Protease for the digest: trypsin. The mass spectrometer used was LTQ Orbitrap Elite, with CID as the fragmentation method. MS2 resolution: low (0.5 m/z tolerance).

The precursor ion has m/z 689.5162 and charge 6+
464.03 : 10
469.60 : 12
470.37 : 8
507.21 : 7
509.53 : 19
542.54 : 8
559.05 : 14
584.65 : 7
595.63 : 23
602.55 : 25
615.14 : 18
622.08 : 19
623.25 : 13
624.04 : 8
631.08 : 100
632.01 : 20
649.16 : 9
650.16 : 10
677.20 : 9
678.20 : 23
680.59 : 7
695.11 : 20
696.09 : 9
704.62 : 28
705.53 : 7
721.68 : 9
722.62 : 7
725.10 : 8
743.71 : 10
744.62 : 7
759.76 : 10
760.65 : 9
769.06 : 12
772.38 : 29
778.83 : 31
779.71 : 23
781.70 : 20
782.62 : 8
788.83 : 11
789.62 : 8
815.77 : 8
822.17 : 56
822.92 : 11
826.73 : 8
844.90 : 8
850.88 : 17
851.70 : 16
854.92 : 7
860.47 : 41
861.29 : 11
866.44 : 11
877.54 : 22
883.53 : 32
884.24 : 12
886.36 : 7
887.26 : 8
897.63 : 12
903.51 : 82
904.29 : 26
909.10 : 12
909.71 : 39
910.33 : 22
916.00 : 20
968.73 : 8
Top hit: EFGGKPEDEQLHVLPLYKVSDVDEFGSVEAQEEKKR
Probability correct: 0.90
Modified residues: none; Elemental formula: C183H283N47O62; Theoretical neutral mass: 4131.0437 Da; Backbone bonds with an ion: 2 of 35; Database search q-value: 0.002; Species: Homo sapiens
Peak annotations:
y11²⁺: 631.08
b8: 860.47
b8 iso1: 861.29